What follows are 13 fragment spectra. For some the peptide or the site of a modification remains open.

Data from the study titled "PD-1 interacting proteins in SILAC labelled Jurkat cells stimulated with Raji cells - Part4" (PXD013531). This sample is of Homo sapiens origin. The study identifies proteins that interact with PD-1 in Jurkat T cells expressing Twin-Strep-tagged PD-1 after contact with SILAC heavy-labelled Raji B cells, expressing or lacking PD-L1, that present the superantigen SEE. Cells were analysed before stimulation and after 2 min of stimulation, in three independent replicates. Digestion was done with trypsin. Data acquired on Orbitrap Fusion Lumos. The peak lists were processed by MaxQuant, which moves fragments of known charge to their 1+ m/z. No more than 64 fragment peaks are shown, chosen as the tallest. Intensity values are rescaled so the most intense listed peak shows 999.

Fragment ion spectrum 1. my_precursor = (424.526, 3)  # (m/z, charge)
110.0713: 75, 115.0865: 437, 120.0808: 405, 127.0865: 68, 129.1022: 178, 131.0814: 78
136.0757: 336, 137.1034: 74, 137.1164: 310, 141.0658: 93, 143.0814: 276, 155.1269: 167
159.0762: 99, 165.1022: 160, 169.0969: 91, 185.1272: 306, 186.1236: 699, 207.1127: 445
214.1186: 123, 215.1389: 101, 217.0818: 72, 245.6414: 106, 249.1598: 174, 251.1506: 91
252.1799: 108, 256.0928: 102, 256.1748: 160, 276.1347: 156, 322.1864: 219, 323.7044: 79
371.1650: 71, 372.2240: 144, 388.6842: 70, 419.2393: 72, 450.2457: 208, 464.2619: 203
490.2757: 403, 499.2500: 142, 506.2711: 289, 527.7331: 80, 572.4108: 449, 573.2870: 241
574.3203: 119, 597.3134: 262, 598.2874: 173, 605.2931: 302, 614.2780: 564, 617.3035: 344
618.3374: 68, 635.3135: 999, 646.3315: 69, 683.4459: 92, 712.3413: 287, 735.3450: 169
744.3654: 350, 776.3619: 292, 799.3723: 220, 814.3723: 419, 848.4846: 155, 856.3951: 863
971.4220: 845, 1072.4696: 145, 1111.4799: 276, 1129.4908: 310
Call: AAGTDGSDFQHR[Label:13C(6)15N(4)] (very strong)
Fragment ions:
110.0713 → H immonium
115.0865 → a2
120.0808 → F immonium
143.0814 → b2
185.1272 → y1
322.1864 → y2
450.2457 → y3
527.7331 → y9-18(2+)
597.3134 → y4
712.3413 → y5
799.3723 → y6
856.3951 → y7
971.4220 → y8
1072.4696 → y9
1111.4799 → y10-18
1129.4908 → y10

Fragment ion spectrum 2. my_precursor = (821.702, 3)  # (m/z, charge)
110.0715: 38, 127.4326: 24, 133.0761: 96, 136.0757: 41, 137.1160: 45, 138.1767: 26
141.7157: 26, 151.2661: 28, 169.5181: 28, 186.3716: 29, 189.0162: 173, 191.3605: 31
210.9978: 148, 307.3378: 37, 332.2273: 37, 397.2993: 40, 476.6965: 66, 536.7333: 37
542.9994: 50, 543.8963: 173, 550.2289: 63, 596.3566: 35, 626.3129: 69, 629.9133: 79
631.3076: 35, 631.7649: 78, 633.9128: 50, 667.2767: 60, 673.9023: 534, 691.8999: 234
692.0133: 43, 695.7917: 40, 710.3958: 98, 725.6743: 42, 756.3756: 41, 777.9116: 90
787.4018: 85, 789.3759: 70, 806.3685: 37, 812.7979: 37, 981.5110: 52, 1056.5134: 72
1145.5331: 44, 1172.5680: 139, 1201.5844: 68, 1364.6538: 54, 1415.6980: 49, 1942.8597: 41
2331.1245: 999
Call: TR[Label:13C(6)15N(4)]EEEC[Carbamidomethyl]HFYAGGQVYPGEASR[Label:13C(6)15N(4)] (strong)
Fragment ions:
110.0715 → H immonium
136.0757 → Y immonium
476.6965 → b7(2+)
550.2289 → b8(2+)
626.3129 → y6
631.7649 → b9(2+)
667.2767 → b10(2+)
695.7917 → b11(2+)
789.3759 → y7
1056.5134 → y10-17
1201.5844 → y12
1364.6538 → y13

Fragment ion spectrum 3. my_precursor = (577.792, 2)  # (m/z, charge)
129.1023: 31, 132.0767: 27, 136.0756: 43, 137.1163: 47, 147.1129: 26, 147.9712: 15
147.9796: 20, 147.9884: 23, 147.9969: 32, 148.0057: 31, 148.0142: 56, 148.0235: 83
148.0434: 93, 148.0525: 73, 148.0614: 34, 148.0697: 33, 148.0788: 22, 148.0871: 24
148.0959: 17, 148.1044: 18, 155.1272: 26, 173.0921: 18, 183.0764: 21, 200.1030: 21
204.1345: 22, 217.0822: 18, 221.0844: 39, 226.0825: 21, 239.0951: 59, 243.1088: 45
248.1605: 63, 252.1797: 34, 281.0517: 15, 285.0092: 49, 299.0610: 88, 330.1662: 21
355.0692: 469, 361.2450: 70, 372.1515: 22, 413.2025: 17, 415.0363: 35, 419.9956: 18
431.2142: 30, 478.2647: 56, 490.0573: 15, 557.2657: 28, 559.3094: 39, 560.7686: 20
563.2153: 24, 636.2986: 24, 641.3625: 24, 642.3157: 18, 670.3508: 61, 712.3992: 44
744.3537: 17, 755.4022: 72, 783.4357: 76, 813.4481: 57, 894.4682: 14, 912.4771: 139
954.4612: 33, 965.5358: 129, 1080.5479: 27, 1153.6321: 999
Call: NQEILDDTAK[Label:13C(6)15N(2)] (strong)
Fragment ions:
137.1163 → y1-18
155.1272 → y1
226.0825 → b2-17
243.1088 → b2
372.1515 → b3
557.2657 → y5
670.3508 → y6
783.4357 → y7
894.4682 → y8-18
912.4771 → y8

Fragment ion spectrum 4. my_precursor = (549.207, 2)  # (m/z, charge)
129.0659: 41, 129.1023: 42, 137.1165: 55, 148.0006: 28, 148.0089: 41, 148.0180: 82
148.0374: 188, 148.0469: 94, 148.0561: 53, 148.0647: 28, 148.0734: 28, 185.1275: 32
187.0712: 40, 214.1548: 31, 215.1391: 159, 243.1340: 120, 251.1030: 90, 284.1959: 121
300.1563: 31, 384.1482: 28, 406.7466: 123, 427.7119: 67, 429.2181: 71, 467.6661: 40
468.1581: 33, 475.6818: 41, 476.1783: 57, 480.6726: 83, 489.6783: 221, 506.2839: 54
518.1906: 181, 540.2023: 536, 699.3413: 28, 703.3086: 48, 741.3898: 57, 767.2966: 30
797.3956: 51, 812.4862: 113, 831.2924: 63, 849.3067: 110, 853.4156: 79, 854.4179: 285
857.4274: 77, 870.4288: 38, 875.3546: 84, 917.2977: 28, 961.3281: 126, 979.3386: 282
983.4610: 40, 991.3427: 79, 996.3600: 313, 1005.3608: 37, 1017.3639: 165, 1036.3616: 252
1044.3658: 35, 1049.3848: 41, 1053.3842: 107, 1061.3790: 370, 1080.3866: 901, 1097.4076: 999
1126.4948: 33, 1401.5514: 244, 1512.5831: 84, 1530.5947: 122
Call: not identified

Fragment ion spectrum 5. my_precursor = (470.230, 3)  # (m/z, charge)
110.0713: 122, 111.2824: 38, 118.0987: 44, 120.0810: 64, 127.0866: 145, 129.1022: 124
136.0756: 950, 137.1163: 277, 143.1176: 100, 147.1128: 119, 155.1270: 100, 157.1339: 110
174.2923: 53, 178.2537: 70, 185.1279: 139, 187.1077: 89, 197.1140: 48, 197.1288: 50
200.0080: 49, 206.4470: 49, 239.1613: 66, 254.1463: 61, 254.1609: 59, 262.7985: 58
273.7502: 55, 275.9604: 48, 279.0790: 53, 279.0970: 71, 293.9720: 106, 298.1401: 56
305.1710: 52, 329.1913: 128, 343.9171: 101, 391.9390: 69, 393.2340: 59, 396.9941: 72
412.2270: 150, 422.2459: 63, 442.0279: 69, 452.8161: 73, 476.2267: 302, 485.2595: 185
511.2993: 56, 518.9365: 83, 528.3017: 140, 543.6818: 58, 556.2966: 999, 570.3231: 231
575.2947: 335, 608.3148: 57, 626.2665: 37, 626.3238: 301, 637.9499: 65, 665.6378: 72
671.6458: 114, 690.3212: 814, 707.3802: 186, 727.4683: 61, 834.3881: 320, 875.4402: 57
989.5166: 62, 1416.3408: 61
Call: K[Label:13C(6)15N(2)]AYGGAYDVM[Oxidation]SSK[Label:13C(6)15N(2)] (very strong)
Fragment ions:
136.0756 → Y immonium
137.1163 → y1-18
155.1270 → y1
279.0970 → internal YD
329.1913 → y3
412.2270 → y4-64
476.2267 → y4
485.2595 → b5
511.2993 → y5-64
528.3017 → a6
556.2966 → b6
575.2947 → y5
626.3238 → y6-64
690.3212 → y6
834.3881 → b8

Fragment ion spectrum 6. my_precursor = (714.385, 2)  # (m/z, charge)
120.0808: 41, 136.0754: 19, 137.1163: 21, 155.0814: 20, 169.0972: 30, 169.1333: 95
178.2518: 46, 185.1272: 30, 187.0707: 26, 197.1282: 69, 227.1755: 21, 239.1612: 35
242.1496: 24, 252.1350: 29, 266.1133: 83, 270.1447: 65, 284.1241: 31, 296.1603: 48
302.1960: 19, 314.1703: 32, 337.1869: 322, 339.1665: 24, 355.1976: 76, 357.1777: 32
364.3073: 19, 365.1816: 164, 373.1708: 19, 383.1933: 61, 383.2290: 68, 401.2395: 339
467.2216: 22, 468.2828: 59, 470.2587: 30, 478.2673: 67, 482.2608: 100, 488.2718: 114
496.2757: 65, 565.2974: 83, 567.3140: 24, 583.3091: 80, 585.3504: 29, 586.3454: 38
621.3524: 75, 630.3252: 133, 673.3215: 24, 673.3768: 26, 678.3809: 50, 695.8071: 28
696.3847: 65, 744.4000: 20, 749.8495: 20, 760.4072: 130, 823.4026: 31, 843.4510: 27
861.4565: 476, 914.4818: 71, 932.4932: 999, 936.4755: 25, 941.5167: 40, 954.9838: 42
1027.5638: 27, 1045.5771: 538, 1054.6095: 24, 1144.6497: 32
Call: EGPVLATSSGAGVFK[Label:13C(6)15N(2)] (very strong)
Fragment ions:
120.0808 → F immonium
137.1163 → y1-18
155.0814 → internal GP
169.1333 → internal PV-28
185.1272 → internal LA
187.0707 → b2
197.1282 → internal PV
266.1133 → b3-18
284.1241 → b3
302.1960 → y2
355.1976 → a4
365.1816 → b4-18
383.1933 → b4
468.2828 → a5
478.2673 → b5-18
496.2757 → b5
567.3140 → b6
586.3454 → y6
621.3524 → y13(2+)
673.3768 → y7
760.4072 → y8
843.4510 → y9-18
861.4565 → y9
914.4818 → y10-18
932.4932 → y10
1027.5638 → y11-18
1045.5771 → y11
1144.6497 → y12

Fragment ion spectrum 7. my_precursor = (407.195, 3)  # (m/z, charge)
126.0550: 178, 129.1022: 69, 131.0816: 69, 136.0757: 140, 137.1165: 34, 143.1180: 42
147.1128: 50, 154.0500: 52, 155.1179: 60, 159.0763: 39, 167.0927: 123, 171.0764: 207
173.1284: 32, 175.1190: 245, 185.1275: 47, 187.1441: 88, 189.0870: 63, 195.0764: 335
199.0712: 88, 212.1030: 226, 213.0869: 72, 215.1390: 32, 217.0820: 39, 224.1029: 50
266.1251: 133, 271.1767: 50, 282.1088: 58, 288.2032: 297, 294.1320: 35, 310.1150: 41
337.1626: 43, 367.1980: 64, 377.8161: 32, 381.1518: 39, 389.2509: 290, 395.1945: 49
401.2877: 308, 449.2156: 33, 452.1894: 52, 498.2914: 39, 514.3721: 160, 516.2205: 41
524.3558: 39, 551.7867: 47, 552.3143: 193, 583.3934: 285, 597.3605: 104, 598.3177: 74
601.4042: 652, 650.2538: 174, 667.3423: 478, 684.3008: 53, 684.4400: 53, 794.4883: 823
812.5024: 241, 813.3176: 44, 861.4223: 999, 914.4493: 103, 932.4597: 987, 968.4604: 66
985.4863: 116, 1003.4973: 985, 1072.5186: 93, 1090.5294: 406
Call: ESAAH[Carbamidomethyl]DYTLR (moderate)
Fragment ions:
131.0816 → internal SA-28
136.0757 → Y immonium
159.0763 → internal SA
175.1190 → y1
187.1441 → internal TL-28
189.0870 → a2
199.0712 → b2-18
215.1390 → internal TL
217.0820 → b2
266.1251 → internal AH[Carbamidomethyl]
271.1767 → y2-17
288.2032 → y2
310.1150 → internal H[Carbamidomethyl]D
337.1626 → internal AAH[Carbamidomethyl]
381.1518 → internal AH[Carbamidomethyl]D
389.2509 → y3
452.1894 → internal AAH[Carbamidomethyl]D
552.3143 → y4
650.2538 → b6-18
667.3423 → y5
813.3176 → b7-18
861.4223 → y6
914.4493 → y7-18
932.4597 → y7
985.4863 → y8-18
1003.4973 → y8
1072.5186 → y9-18
1090.5294 → y9

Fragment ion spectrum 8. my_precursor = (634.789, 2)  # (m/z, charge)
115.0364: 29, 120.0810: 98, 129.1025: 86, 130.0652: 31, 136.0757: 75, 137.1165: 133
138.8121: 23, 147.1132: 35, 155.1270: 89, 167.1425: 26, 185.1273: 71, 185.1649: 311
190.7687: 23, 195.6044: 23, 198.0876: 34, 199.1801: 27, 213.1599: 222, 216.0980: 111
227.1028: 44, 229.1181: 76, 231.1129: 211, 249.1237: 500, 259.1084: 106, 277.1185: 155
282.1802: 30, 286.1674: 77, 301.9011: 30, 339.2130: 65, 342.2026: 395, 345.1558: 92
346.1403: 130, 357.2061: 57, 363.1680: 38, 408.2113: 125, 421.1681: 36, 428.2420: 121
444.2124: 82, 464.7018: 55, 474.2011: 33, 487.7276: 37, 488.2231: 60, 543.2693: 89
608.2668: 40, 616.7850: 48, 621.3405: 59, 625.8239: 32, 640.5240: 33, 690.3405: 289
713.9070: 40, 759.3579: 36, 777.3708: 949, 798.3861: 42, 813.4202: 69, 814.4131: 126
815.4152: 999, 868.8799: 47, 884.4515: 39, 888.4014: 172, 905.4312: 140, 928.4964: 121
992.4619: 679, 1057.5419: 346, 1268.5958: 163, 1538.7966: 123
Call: EFSQSFDAAMK[Label:13C(6)15N(2)] (very strong)
Fragment ions:
120.0810 → F immonium
137.1165 → y1-18
155.1270 → y1
198.0876 → internal SQ-18
216.0980 → internal SQ
249.1237 → a2
259.1084 → b2-18
277.1185 → b2
286.1674 → y2
345.1558 → internal FSQ-18
346.1403 → b3-18
357.2061 → y3
363.1680 → internal FSQ
428.2420 → y4
444.2124 → y8-18(2+)
474.2011 → b4-18
487.7276 → y9-18(2+)
488.2231 → y9-17(2+)
543.2693 → y5
690.3405 → y6
759.3579 → y7-18
777.3708 → y7
888.4014 → y8-17
905.4312 → y8
992.4619 → y9

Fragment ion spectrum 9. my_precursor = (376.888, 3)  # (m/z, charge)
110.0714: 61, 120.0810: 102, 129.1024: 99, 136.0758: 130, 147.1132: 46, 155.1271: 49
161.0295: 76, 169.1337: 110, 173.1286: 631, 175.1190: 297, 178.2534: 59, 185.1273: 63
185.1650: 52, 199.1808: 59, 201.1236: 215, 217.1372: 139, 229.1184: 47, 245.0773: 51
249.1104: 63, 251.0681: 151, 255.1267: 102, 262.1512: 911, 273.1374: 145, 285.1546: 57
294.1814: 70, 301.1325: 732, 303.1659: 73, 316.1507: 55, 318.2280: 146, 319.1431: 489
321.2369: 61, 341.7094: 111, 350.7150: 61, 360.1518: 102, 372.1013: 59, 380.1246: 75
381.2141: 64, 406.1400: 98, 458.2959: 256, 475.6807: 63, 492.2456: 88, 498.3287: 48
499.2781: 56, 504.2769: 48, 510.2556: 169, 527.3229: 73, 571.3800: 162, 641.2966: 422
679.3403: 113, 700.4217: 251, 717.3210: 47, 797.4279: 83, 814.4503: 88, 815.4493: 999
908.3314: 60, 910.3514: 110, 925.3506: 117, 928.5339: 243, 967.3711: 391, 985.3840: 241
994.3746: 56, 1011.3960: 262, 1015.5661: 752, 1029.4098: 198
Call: LSLDELHR[Label:13C(6)15N(4)]K[Label:13C(6)15N(2)] (very strong)
Fragment ions:
110.0714 → H immonium
155.1271 → y1
173.1286 → a2
201.1236 → b2
316.1507 → internal SLD
321.2369 → y2
341.7094 → y5-18(2+)
350.7150 → y5(2+)
458.2959 → y3
499.2781 → y8-18(2+)
571.3800 → y4
700.4217 → y5
815.4493 → y6
928.5339 → y7
1015.5661 → y8

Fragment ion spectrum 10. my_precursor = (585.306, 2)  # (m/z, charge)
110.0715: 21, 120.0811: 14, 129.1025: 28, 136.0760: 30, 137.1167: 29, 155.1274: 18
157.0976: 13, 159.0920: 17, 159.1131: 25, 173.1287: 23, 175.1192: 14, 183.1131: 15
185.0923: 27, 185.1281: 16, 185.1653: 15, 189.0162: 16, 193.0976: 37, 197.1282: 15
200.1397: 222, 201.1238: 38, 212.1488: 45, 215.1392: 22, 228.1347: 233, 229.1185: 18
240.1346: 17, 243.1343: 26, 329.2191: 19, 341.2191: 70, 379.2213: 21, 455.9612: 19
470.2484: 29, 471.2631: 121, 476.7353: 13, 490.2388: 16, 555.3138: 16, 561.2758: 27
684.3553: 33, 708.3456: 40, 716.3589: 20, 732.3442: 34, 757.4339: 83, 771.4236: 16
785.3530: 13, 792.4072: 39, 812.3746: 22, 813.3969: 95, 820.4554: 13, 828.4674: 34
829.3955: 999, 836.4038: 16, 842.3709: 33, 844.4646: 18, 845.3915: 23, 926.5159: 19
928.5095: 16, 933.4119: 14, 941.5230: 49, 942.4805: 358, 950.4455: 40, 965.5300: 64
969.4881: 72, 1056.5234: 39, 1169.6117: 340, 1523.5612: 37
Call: NILPFDH[Carbamidomethyl]TR (moderate)
Fragment ions:
110.0715 → H immonium
120.0811 → F immonium
175.1192 → y1
200.1397 → a2
228.1347 → b2
341.2191 → b3
470.2484 → y3
732.3442 → y5
812.3746 → y6-17
829.3955 → y6
942.4805 → y7
1169.6117 → precursor

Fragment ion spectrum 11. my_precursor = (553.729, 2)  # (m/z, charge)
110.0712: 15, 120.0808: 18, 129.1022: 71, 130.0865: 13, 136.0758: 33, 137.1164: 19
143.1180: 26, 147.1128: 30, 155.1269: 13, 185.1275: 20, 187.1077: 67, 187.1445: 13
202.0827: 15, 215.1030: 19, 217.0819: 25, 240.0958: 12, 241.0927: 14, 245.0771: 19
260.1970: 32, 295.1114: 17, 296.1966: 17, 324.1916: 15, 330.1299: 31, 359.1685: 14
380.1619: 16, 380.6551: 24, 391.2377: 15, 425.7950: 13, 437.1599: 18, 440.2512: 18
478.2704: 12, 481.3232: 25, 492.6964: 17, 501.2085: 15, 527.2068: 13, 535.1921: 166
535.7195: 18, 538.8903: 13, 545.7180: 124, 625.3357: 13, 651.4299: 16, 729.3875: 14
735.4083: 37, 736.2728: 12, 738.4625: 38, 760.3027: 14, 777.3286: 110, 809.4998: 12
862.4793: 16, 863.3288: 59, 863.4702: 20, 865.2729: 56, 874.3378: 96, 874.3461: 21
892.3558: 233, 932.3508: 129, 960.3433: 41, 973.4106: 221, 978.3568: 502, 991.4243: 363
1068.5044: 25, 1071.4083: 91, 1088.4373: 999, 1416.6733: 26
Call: unknown

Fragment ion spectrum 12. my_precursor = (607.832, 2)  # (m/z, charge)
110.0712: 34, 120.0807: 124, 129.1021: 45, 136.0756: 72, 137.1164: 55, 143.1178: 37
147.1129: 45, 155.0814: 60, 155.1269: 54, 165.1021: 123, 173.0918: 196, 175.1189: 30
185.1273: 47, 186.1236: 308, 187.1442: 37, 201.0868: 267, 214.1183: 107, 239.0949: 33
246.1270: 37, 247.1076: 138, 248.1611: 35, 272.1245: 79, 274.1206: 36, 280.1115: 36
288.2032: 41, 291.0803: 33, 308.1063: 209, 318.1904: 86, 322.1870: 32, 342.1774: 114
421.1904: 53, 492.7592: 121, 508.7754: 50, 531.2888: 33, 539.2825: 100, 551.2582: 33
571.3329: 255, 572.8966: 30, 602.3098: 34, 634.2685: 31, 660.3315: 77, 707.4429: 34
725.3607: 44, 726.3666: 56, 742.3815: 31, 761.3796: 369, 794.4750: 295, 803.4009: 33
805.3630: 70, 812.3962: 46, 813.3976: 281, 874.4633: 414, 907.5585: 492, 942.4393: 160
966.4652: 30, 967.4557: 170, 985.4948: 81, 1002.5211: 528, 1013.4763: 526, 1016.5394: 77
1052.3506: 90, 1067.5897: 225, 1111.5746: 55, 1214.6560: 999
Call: FC[Carbamidomethyl]LSK[Label:13C(6)15N(2)]PGVYK[Label:13C(6)15N(2)] (very strong)
Fragment ions:
120.0807 → F immonium
136.0756 → Y immonium
137.1164 → y1-18
155.1269 → y1
280.1115 → a2
308.1063 → b2
318.1904 → y2
421.1904 → b3
571.3329 → y5
707.4429 → y6
794.4750 → y7
907.5585 → y8
1067.5897 → y9
1214.6560 → precursor

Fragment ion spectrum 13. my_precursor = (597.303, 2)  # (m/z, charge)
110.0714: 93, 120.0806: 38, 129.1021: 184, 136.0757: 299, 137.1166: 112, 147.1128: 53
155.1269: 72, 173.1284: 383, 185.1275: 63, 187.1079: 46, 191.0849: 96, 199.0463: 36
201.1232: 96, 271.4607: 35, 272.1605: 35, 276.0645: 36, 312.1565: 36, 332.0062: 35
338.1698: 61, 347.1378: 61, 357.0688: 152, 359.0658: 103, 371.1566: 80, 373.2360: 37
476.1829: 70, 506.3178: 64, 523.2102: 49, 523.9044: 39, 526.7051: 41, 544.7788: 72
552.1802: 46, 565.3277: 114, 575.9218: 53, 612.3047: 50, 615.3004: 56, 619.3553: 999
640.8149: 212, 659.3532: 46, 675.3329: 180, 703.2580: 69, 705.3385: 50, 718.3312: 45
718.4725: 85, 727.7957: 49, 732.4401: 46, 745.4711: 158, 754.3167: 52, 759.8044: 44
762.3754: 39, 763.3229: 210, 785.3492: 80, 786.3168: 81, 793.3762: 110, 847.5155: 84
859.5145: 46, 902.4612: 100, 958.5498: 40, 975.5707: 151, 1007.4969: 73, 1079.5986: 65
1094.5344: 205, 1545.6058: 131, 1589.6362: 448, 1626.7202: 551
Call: VSDC[Carbamidomethyl]IPLSHR[Label:13C(6)15N(4)] (very strong)
Fragment ions:
110.0714 → H immonium
185.1275 → y1
187.1079 → b2
476.1829 → internal SDC[Carbamidomethyl]I
619.3553 → y5
732.4401 → y6
1007.4969 → y8
1094.5344 → y9